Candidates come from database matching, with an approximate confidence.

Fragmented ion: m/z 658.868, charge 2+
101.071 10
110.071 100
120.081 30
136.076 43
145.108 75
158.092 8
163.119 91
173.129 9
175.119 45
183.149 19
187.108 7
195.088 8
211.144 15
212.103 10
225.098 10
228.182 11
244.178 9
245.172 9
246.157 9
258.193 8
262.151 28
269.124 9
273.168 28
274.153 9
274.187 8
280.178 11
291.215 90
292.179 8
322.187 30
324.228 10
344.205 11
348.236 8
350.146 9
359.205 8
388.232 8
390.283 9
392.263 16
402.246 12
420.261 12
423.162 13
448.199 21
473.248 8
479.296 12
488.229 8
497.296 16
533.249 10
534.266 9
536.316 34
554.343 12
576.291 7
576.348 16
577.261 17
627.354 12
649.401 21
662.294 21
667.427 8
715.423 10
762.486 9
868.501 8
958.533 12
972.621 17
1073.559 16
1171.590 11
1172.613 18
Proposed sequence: [iTRAQ4plex]-VDNVNTIIER (fairly confident, 90%)
Modified residues: an iTRAQ 4-plex tag on the N-terminus; Share of listed intensity explained: 15%; Bond coverage: 4 of 9; Protein match: Spectrin beta chain (Sptb, Q3UGX2); Location: 1747-1756; Taxon: Mus musculus; Observed mass: 1315.721 Da
Fragment assignments: 175.119 (y1), 958.533 (y8), 1073.559 (y9), 244.178 (b1), 359.205 (b2), 473.248 (b3), 158.092 (y1-NH3), 145.108 (cleaved tag)

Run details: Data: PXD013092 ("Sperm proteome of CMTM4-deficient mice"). The specimen is from Mus musculus. Digestion: trypsin. The spectra were recorded on Q Exactive.